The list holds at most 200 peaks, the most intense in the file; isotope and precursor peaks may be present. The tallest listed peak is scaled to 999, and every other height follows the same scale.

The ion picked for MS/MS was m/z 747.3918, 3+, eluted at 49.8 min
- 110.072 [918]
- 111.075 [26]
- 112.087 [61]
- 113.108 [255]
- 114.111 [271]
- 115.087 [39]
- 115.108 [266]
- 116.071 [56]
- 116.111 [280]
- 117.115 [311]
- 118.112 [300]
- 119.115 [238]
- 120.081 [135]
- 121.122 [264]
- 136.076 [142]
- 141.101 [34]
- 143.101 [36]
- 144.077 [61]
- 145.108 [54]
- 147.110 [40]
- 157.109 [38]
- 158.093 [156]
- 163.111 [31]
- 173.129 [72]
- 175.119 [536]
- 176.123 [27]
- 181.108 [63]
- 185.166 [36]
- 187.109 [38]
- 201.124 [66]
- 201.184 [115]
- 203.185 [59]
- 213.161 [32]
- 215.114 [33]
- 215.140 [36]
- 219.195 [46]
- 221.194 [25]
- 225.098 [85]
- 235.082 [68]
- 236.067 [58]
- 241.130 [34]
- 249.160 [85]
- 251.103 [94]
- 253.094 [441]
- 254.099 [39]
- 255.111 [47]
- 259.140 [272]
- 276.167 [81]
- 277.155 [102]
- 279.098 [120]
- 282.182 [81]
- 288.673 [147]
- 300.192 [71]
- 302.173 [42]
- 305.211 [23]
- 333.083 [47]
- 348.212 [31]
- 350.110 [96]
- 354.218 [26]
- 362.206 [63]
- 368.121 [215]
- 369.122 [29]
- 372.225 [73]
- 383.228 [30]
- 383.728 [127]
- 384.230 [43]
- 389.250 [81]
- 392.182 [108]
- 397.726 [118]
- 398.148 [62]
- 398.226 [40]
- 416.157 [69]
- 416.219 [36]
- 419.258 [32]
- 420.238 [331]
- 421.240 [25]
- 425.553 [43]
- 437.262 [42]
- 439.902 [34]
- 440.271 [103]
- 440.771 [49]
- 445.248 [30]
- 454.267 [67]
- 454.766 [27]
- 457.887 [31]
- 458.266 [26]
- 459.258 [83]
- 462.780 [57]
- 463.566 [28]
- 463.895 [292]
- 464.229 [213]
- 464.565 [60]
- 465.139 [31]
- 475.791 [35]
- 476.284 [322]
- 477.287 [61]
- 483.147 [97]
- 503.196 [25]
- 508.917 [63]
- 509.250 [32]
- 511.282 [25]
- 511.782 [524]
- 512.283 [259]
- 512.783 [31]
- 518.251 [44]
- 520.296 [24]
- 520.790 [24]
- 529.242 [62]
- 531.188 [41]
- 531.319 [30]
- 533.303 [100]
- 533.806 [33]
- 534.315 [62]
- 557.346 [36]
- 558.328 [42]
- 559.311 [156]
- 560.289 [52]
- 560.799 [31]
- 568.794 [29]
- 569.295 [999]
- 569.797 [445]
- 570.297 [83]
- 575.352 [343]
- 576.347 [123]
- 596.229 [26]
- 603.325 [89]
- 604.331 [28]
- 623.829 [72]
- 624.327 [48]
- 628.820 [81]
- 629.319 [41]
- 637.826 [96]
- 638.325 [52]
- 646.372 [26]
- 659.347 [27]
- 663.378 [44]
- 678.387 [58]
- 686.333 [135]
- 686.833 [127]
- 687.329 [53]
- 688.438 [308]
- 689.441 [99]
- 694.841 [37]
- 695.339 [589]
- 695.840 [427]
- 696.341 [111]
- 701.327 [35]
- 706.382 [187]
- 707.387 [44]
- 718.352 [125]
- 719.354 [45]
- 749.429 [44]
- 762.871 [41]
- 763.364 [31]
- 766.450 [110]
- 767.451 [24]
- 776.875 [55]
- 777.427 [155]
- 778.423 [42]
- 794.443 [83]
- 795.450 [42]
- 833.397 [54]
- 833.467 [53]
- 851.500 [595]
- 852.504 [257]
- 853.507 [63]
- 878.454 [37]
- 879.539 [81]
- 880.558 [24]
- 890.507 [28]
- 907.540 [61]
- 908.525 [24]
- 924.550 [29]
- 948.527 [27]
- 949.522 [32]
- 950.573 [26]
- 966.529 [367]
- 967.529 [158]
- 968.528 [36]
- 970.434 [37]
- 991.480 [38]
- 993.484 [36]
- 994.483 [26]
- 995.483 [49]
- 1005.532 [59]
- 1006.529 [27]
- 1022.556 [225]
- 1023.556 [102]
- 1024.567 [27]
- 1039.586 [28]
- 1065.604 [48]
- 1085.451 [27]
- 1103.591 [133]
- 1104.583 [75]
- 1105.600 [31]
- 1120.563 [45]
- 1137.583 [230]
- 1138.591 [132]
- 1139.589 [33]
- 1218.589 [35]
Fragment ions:
* 175.119 = y1
* 276.167 = y2
* 389.250 = y3
* 476.284 = y4
* 575.352 = y5
* 688.438 = y6
* 851.500 = y7
* 966.529 = y8
* 1103.591 = y9
* 1218.589 = y10
* 420.238 = b1
* 576.347 = b2
* 288.673 = b2++
* 362.206 = b3++
* 794.443 = b4
* 397.726 = b4++
* 907.540 = b5
* 454.267 = b5++
* 1022.556 = b6
* 511.782 = b6++
* 1137.583 = b7
* 569.295 = b7++
* 637.826 = b8++
* 695.339 = b9++
* 776.875 = b10++
* 833.397 = b11++
* 157.109 = y1-H2O
* 158.093 = y1-NH3
* 259.140 = y2-NH3
* 372.225 = y3-NH3
* 458.266 = y4-H2O
* 459.258 = y4-NH3
* 557.346 = y5-H2O
* 948.527 = y8-H2O
* 558.328 = b2-H2O
* 559.311 = b2-NH3
* 706.382 = b3-NH3
* 777.427 = b4-NH3
* 890.507 = b5-NH3
* 1005.532 = b6-NH3
* 1120.563 = b7-NH3
* 560.289 = b7-H2O++
* 628.820 = b8-H2O++
* 686.333 = b9-H2O++
* 766.450 = a4
* 879.539 = a5
* 173.129 = SL-CO internal
* 185.166 = LV-CO internal
* 187.109 = VS internal
* 201.124 = SL internal
* 213.161 = LV internal
* 215.140 = LT internal
* 225.098 = DH-CO internal
* 249.160 = YL-CO internal
* 251.103 = DY-CO internal
* 253.094 = DH internal
* 277.155 = YL internal
* 279.098 = DY internal
* 282.182 = LVS-H2O internal
* 300.192 = LVS internal
* 302.173 = SLT internal
* 368.121 = DDH internal
* 392.182 = DYL internal
* 416.157 = HDY internal
* 483.147 = DDHD internal
* 529.242 = HDYL internal
* 531.188 = DHDY internal
* 110.072 = immonium H
* 112.087 = immonium R-NH3
* 136.076 = immonium Y
* 305.211 = tag ion
* 113.108 = reporter ion
* 114.111 = reporter ion
* 115.108 = reporter ion
* 116.111 = reporter ion
* 117.115 = reporter ion
* 118.112 = reporter ion
* 119.115 = reporter ion
* 121.122 = reporter ion
* 111.075 = immonium H isotope
* 176.123 = y1 isotope
* 254.099 = DH internal isotope
* 369.122 = DDH internal isotope
* 398.226 = b4++ isotope
* 421.240 = b1 isotope
* 454.766 = b5++ isotope
* 477.287 = y4 isotope
* 512.283 = b6++ isotope
* 512.783 = b6++ 2nd isotope
* 560.799 = b7-H2O++ isotope
* 569.797 = b7++ isotope
* 570.297 = b7++ 2nd isotope
* 629.319 = b8-H2O++ isotope
* 638.325 = b8++ isotope
* 686.833 = b9-H2O++ isotope
* 687.329 = b9-H2O++ 2nd isotope
* 689.441 = y6 isotope
* 695.840 = b9++ isotope
* 696.341 = b9++ 2nd isotope
* 707.387 = b3-NH3 isotope
* 767.451 = a4 isotope
* 778.423 = b4-NH3 isotope
* 795.450 = b4 isotope
* 852.504 = y7 isotope
* 853.507 = y7 2nd isotope
* 967.529 = y8 isotope
* 968.528 = y8 2nd isotope
* 1006.529 = b6-NH3 isotope
* 1023.556 = b6 isotope
* 1024.567 = b6 2nd isotope
* 1104.583 = y9 isotope
* 1105.600 = y9 2nd isotope
* 1138.591 = b7 isotope
* 1139.589 = b7 2nd isotope
Proposed sequence: (+304.21)-DRFAIDDHDYLVSLTR
Reliability: confident, 99%
Mods: an iTRAQ 8-plex tag on the N-terminus
Chemical formula: C92[13C]7H154N27[15N]O31
Monoisotopic mass: 2239.1540 Da
Share of listed intensity explained: 79%
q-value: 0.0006
Source protein: Phosphatidylinositol 5-phosphate 4-kinase type-2 gamma (Pip4k2c, O88370)
Protein positions: 113-128
Precursor neutral mass: 2239.154 Da
Residues the ladder does not order: none

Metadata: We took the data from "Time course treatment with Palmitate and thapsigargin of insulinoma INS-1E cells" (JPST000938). The biological source of the sample is Rattus rattus. Experimental condition: material: INS-1E insulinoma cells; strain: INS-1E. Proteins were digested with trypsin. The instrument was LTQ Orbitrap Velos, and the fragmentation method was HCD.